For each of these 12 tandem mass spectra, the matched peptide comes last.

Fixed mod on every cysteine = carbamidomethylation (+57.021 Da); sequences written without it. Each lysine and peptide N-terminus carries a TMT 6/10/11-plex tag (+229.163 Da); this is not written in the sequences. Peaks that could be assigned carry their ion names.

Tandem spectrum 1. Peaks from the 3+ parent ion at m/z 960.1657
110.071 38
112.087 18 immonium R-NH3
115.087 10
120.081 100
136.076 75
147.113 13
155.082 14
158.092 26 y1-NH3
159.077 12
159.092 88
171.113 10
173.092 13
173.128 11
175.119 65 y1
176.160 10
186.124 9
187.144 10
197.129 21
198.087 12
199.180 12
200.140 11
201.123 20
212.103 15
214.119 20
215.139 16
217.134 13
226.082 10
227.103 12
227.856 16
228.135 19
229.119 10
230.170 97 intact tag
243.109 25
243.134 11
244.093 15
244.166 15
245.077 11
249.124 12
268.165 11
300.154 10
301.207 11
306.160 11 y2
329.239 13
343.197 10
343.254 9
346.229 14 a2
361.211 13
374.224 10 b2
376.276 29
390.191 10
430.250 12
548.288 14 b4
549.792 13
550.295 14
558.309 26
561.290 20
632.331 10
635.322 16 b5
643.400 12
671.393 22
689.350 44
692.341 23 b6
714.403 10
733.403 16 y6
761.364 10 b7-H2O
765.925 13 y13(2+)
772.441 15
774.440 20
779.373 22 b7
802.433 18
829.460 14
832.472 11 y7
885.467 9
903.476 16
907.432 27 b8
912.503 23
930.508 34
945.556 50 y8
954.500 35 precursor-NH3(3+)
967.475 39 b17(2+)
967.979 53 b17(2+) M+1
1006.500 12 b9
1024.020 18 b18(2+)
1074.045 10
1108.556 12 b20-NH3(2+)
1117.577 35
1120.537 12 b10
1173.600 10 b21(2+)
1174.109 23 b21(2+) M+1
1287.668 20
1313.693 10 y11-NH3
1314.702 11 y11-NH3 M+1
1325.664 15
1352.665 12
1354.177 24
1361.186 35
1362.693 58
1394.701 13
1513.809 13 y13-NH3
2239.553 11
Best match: GSSSSGSQVNVESLRNDIVSLLNMR (0.99)
Theoretical neutral mass: 2877.4817 Da
Backbone bonds with an ion: 15 of 24
Taxon: Drosophila melanogaster

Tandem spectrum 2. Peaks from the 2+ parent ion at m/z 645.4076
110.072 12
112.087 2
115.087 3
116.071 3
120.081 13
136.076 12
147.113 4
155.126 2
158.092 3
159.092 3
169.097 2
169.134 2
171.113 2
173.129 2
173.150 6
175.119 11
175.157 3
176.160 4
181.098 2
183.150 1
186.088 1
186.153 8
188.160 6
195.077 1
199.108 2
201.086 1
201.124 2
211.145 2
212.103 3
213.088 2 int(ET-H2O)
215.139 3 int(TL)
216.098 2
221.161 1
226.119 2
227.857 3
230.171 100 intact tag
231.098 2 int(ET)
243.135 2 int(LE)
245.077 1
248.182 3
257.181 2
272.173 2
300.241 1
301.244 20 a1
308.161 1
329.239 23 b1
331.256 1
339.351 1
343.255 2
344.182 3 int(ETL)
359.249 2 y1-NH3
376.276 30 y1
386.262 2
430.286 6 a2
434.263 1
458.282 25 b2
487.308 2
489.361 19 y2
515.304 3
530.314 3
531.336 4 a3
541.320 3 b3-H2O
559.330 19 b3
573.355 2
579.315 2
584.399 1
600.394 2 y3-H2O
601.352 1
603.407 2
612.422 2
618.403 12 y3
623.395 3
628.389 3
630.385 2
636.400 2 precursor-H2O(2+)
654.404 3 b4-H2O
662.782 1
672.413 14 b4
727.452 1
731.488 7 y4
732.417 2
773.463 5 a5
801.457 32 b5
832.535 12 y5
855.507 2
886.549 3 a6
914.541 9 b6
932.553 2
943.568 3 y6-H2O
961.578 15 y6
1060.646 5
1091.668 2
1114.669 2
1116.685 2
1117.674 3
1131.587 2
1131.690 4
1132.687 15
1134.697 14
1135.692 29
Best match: VETLELK (0.99)
Theoretical neutral mass: 1288.8008 Da
Backbone bonds with an ion: 6 of 6

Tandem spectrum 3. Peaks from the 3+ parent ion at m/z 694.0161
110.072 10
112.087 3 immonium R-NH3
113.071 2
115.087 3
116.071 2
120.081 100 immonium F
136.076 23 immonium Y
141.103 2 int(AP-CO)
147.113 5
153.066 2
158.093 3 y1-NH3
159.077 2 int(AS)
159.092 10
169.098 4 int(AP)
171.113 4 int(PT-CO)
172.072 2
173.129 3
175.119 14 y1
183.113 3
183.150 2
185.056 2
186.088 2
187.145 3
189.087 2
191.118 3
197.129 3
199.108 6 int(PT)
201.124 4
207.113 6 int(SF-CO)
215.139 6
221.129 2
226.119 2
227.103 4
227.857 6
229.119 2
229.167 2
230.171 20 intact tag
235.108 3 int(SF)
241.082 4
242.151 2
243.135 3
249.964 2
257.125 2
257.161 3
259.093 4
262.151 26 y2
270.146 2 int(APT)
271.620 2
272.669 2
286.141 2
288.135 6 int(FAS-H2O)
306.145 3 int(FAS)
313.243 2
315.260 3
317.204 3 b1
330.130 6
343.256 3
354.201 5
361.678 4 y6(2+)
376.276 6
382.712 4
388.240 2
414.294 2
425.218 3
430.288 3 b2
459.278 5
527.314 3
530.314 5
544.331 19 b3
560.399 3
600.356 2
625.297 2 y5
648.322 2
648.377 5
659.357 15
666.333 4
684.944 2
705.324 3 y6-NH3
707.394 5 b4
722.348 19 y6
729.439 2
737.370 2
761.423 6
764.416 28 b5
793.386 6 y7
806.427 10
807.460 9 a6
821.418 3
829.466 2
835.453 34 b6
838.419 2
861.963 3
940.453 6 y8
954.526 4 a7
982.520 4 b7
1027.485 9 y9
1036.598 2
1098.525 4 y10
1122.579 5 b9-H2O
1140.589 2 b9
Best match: SLNYGAFASFAPTFDSR (0.99)
Theoretical neutral mass: 2079.0264 Da
Backbone bonds with an ion: 14 of 16
Taxon: Drosophila melanogaster

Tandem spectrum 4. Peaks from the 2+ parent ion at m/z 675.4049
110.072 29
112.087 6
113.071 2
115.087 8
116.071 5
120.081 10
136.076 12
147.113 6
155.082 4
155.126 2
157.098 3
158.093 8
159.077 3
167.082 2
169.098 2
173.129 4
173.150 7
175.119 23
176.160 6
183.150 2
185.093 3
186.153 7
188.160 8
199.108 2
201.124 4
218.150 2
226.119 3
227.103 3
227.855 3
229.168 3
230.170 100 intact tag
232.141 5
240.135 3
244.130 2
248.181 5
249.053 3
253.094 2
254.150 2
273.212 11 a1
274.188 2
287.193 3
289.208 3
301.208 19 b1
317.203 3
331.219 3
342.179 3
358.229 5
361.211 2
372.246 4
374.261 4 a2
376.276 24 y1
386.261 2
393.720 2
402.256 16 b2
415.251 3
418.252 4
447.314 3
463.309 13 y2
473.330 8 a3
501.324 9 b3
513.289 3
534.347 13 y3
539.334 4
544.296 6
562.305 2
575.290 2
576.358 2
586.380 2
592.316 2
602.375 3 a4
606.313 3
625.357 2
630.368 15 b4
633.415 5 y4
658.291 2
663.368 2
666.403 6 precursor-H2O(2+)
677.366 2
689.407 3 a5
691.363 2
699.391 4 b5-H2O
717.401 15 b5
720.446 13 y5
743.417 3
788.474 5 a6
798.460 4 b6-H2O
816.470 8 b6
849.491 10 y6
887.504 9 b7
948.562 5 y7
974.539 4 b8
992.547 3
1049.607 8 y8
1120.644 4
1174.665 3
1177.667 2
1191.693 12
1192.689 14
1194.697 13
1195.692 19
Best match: ATVESVASK (0.99)
Theoretical neutral mass: 1348.7968 Da
Backbone bonds with an ion: 8 of 8
Taxon: Drosophila melanogaster

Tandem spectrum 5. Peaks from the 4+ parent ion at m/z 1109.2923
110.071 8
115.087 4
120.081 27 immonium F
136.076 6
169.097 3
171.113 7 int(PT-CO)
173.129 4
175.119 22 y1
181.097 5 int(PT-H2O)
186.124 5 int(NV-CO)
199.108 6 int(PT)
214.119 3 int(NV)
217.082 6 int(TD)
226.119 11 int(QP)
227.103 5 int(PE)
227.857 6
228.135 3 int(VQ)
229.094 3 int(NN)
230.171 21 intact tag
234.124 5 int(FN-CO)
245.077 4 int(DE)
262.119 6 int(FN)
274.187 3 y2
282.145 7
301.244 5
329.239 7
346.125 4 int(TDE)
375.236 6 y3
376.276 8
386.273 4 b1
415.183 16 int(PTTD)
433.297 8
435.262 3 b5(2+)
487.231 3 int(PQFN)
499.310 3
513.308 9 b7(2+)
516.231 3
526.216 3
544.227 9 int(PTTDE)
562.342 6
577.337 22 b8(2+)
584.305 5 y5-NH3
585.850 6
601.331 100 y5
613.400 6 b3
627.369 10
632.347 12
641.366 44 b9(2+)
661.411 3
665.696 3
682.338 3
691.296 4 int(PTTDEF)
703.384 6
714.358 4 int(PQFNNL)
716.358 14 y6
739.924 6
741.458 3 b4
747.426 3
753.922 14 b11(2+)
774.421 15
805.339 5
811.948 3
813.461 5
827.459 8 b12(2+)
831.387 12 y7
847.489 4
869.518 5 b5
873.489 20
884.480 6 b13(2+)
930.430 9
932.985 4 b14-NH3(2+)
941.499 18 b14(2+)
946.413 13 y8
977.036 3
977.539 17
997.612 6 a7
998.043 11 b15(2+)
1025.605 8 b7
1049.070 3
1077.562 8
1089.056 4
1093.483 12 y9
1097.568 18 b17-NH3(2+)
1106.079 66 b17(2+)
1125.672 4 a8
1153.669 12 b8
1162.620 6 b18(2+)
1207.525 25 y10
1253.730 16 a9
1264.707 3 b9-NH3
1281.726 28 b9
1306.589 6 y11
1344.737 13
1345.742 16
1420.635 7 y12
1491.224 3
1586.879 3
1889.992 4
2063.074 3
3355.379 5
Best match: RVQQQGVQQPQFNNLTDIPTTDEFNVNFDDDPETVR (0.99)
Theoretical neutral mass: 4433.1363 Da
Backbone bonds with an ion: 25 of 35
Taxon: Drosophila melanogaster

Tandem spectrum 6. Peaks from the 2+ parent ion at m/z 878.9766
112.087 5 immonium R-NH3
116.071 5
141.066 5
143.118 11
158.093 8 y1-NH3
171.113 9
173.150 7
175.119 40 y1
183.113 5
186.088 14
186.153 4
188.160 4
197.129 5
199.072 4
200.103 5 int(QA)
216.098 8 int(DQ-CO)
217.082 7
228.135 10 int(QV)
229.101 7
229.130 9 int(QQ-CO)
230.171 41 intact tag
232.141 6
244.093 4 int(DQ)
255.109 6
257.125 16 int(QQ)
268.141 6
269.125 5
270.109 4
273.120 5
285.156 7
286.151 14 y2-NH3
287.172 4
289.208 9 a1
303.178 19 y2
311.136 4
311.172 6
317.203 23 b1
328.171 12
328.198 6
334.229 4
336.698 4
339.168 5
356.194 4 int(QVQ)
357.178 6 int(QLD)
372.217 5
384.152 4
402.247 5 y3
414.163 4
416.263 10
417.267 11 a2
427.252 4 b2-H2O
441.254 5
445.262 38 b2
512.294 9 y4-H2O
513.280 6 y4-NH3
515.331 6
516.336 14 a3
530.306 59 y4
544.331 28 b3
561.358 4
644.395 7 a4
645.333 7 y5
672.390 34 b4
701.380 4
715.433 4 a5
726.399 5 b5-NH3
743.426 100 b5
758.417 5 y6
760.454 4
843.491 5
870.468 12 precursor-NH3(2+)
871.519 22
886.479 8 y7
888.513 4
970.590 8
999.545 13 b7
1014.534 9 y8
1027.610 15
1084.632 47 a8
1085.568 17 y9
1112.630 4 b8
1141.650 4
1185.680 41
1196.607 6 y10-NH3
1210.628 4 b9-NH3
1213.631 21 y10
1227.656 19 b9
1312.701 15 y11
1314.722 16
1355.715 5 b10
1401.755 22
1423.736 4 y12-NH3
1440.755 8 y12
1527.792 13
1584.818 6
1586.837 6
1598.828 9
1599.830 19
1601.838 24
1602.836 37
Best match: SQVQAQQLDQVQR (0.99)
Theoretical neutral mass: 1755.9430 Da
Backbone bonds with an ion: 12 of 12

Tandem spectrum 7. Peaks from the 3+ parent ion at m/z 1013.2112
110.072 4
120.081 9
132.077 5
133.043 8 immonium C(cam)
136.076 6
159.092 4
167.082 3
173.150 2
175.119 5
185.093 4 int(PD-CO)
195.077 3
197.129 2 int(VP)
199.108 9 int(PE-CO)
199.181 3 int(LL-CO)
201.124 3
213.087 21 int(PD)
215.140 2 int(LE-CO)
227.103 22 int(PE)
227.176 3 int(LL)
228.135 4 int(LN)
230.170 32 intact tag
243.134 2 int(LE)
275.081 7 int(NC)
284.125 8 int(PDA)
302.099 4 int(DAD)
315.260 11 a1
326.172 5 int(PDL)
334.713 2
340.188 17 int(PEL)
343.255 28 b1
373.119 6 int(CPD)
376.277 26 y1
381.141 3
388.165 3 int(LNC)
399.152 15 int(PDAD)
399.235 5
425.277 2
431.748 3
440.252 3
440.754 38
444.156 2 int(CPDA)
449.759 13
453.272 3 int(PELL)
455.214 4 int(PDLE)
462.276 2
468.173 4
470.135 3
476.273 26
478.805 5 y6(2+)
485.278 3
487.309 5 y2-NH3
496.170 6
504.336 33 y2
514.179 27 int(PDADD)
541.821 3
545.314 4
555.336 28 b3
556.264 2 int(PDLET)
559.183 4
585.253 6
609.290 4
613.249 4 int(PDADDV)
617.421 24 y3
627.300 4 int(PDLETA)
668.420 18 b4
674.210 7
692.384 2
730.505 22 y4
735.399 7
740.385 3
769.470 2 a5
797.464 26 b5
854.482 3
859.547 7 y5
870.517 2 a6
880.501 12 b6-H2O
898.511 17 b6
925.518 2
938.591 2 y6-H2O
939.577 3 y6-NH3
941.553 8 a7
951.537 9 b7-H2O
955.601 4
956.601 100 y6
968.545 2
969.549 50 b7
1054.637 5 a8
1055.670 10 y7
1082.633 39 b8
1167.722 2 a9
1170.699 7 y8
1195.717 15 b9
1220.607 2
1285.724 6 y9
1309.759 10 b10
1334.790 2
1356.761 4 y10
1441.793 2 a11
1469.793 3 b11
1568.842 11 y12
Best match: IPDLETALLNCPDADDVPELLQK (0.99)
Theoretical neutral mass: 3036.6095 Da
Backbone bonds with an ion: 20 of 22
Taxon: Drosophila melanogaster

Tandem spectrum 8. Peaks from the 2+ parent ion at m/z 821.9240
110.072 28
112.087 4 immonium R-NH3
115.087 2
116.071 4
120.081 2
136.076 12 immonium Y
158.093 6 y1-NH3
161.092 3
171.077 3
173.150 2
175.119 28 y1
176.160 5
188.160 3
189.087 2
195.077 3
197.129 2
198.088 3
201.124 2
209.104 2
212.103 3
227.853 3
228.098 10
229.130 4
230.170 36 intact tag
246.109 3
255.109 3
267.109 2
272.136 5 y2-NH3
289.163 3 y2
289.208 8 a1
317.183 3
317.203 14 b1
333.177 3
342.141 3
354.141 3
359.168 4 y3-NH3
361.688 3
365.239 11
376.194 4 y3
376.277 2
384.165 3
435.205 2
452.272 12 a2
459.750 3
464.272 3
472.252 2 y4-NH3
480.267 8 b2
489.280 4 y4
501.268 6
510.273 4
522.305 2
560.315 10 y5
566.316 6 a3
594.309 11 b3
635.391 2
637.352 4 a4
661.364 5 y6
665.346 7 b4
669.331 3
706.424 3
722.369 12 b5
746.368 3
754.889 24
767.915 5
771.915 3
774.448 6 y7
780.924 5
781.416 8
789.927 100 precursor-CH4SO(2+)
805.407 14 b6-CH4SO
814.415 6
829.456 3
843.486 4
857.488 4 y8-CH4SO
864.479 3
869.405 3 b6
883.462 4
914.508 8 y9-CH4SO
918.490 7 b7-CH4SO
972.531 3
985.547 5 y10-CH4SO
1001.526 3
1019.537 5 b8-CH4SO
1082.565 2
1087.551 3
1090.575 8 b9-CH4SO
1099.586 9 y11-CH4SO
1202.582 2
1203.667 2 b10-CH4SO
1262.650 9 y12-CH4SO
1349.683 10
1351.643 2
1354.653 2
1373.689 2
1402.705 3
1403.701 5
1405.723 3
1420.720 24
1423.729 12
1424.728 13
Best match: SYNAGM[Oxidation]LTALSNR (0.99)
Theoretical neutral mass: 1641.8347 Da
Backbone bonds with an ion: 12 of 12

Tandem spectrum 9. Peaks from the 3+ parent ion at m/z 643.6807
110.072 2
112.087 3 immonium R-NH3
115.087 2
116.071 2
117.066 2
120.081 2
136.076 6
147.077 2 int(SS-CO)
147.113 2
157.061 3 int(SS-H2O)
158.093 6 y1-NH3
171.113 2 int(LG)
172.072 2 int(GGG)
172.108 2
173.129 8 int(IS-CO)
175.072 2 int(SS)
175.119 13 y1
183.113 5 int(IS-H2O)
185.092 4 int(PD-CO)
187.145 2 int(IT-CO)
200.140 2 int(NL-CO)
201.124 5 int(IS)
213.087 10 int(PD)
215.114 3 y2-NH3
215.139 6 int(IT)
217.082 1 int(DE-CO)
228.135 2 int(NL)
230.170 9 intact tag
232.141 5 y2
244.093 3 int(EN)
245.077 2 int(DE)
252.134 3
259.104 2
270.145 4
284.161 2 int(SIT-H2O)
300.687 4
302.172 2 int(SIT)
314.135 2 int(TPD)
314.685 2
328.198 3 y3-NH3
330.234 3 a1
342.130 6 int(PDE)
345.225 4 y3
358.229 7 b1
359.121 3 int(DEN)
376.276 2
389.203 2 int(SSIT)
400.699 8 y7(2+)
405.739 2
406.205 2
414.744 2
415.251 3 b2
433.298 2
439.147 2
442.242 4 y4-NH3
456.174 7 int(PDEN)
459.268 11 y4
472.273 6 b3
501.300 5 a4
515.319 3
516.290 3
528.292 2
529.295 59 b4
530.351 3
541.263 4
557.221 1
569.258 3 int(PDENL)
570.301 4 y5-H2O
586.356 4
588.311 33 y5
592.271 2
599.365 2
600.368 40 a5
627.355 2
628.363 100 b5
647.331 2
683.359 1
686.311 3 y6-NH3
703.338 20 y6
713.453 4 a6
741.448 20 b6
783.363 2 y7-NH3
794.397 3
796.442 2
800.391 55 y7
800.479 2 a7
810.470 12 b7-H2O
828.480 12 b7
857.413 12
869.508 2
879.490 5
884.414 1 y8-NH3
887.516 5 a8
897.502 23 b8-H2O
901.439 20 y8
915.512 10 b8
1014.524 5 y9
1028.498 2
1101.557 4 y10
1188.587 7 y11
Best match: QGGGVISSITPDENLGR (0.99)
Theoretical neutral mass: 1928.0166 Da
Backbone bonds with an ion: 16 of 16
Taxon: Drosophila melanogaster

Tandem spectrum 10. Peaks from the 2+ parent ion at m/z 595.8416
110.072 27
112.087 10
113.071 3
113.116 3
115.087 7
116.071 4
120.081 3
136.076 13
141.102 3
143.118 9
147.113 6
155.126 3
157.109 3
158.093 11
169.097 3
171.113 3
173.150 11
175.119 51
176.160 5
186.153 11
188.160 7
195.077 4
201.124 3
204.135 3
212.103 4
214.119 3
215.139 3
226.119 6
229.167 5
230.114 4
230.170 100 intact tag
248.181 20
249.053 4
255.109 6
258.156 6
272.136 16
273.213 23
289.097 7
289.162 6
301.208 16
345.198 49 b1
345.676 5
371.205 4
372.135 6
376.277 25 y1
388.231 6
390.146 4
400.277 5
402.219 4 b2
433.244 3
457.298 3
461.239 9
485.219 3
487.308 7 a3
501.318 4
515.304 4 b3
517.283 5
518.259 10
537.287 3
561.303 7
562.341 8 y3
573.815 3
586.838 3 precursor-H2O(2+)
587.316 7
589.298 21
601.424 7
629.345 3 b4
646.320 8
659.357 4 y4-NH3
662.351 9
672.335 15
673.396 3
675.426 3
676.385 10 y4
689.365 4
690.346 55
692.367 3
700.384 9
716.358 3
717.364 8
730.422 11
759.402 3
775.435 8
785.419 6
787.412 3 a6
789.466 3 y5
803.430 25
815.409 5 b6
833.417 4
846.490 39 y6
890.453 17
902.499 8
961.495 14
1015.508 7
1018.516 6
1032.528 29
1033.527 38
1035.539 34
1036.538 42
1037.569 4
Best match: DGINGEK (0.99)
Theoretical neutral mass: 1189.6708 Da
Backbone bonds with an ion: 5 of 6

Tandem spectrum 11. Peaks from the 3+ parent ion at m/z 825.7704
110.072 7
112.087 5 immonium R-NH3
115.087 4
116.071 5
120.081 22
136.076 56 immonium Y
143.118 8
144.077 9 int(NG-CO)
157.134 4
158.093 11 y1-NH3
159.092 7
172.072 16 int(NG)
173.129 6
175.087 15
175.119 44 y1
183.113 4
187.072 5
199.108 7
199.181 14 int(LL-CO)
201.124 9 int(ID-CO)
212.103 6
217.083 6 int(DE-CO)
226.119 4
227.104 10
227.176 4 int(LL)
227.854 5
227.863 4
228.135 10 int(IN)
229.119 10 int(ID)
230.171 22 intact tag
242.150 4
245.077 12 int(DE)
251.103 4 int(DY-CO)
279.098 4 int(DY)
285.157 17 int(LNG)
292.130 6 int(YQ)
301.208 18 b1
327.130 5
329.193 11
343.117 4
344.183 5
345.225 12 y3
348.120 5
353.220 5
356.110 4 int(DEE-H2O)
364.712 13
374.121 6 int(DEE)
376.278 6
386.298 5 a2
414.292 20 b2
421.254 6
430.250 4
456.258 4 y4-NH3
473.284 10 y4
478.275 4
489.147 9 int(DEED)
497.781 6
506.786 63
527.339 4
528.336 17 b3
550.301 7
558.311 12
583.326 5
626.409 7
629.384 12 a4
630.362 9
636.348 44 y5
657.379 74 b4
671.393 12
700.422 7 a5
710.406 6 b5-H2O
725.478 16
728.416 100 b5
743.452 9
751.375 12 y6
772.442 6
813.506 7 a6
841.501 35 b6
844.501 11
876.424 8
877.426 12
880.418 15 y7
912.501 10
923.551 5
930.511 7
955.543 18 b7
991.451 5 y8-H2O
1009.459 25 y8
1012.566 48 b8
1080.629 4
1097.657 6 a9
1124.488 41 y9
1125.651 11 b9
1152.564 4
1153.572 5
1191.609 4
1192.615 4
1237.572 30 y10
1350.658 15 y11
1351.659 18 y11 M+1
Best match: AINEALNGLLIDEEDYQGLR (0.99)
Theoretical neutral mass: 2474.2856 Da
Backbone bonds with an ion: 18 of 19
Taxon: Drosophila melanogaster

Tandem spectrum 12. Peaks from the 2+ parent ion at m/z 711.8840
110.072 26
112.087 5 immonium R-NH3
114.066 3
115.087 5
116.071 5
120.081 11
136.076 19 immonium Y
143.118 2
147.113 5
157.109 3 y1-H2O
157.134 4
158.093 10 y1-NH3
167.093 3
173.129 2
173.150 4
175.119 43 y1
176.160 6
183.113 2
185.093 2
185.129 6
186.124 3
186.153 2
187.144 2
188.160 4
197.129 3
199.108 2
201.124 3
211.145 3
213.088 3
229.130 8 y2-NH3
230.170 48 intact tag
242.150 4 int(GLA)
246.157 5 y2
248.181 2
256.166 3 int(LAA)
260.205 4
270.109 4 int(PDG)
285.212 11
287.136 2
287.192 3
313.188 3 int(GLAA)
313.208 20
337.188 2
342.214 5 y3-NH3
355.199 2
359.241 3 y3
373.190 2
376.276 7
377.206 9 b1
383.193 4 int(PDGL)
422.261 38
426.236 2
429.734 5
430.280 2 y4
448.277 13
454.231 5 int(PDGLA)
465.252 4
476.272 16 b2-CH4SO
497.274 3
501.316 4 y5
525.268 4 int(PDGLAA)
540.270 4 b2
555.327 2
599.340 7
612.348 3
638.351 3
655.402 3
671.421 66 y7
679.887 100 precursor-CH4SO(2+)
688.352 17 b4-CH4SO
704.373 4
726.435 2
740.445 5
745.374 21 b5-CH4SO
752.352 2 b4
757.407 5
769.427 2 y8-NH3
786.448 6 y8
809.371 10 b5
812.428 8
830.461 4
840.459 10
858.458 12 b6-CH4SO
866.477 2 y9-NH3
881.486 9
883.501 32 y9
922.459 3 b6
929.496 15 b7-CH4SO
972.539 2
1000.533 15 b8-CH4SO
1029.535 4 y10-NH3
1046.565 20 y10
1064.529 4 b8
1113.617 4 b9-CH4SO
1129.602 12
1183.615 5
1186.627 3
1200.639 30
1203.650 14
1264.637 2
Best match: M[Oxidation]YPDGLAALAR (0.99)
Theoretical neutral mass: 1421.7540 Da
Backbone bonds with an ion: 10 of 10

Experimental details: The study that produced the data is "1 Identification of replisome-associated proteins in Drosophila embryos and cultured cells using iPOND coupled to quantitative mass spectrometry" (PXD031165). Sample: Drosophila melanogaster. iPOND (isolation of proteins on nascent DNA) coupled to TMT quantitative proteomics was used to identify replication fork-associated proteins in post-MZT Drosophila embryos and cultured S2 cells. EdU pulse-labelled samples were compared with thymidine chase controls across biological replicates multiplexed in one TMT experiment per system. Sample conditions: extract: iPOND streptavidin pull-down of EdU-labelled nascent chromatin; multiplexed conditions: EdU pulse and thymidine chase replicates. Proteins were cut into peptides with trypsin. Note that fragmentation was by HCD.